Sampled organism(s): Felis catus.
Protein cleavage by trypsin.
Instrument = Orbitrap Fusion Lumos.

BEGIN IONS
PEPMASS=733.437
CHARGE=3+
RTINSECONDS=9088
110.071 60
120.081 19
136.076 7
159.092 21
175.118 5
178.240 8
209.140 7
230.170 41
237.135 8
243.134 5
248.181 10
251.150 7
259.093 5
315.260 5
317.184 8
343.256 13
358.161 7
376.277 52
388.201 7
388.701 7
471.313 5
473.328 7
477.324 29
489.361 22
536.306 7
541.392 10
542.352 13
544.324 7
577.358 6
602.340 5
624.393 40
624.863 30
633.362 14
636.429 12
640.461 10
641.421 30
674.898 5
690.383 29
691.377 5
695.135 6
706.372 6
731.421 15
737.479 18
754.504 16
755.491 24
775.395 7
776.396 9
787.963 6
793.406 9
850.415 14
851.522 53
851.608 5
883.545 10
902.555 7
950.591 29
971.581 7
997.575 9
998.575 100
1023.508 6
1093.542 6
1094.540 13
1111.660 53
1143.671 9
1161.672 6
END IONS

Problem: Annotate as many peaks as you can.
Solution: y1+ +K(+229.16) 376.277, y2+ +T 477.324, y3+ +F 624.393, y4+ +L 737.479, y5+ +N 851.522, y6+ +V 950.591, y7++ +H 544.324, b1+ +(+229.16)-L 343.256, b2+ +Q 471.313, b3+ +A 542.352, b4+ +V 641.421, b5+ +L 754.504, b6+ +E 883.545, b7+ +D 998.575, b8+ +I 1111.660, b9++ +H 624.863, b11++ +VN 731.421, b12++ +L 787.963, a1+ 315.260, internal HV-CO 209.140, internal HV 237.135, internal LE 243.134, internal IH 251.150, internal LED 358.161, imm. H 110.071, imm. F 120.081, cleaved tag 230.170

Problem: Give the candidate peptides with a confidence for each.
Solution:
  (+229.16)-LQAVLEDIHVNLFTK(+229.16) - 99%

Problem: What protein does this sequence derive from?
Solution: Glutamate--tRNA ligase (EPRS1, A0ABI7W2Q3), residues 1407 to 1421.

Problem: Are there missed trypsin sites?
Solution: No, none.